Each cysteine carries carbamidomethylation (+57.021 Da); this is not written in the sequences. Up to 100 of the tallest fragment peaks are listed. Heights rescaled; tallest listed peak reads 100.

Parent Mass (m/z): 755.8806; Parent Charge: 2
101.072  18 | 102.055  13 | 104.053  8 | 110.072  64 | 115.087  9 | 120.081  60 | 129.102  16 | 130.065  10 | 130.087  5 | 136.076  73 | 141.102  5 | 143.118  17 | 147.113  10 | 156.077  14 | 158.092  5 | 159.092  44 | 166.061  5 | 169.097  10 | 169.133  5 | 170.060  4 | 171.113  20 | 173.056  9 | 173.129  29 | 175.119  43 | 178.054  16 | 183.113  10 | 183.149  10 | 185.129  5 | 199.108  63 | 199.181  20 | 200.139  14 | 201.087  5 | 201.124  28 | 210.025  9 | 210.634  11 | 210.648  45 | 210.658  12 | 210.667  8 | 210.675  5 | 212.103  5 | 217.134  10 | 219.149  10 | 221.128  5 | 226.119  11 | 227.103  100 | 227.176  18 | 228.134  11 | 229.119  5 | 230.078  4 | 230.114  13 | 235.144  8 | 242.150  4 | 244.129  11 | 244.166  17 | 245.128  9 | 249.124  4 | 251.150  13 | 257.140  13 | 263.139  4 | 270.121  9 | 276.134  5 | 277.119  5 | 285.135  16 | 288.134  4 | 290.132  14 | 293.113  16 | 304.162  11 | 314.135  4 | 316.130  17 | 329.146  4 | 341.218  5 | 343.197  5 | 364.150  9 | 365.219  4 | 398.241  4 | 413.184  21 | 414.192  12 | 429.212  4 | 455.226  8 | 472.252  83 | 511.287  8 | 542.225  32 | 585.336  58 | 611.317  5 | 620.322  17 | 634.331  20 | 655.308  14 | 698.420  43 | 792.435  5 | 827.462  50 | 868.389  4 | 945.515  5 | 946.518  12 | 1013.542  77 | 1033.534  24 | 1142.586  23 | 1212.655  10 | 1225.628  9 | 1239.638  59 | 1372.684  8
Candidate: DGVPEWEILPAER
Estimated confidence: 0.99
Not ruled out: nothing close
Theoretical neutral mass: 1509.7464 Da; Precursor error: +0.2 ppm
Fragment ions: 102.055 -> imm. E, 158.092 -> y1-NH3+, 159.092 -> imm. W, 173.056 -> b2+, 175.119 -> y1+, 244.129 -> a3+, 304.162 -> y2+, 413.184 -> PEW internal, 429.212 -> WEI internal, 455.226 -> y4-NH3+, 472.252 -> y4+, 542.225 -> PEWE internal, 585.336 -> y5+, 611.317 -> y10-H2O++, 620.322 -> y10++, 655.308 -> PEWEI internal, 698.420 -> y6+, 827.462 -> y7+, 1013.542 -> y8+, 1142.586 -> y9+, 1239.638 -> y10+

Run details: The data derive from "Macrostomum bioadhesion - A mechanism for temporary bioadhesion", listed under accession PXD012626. Sample organism: Macrostomum lignano. Experimental condition: strain: DV1; material: tail tissue; extract: deglycosylated. Digestion: trypsin. MS2 spectra: HCD, acquired on Q Exactive.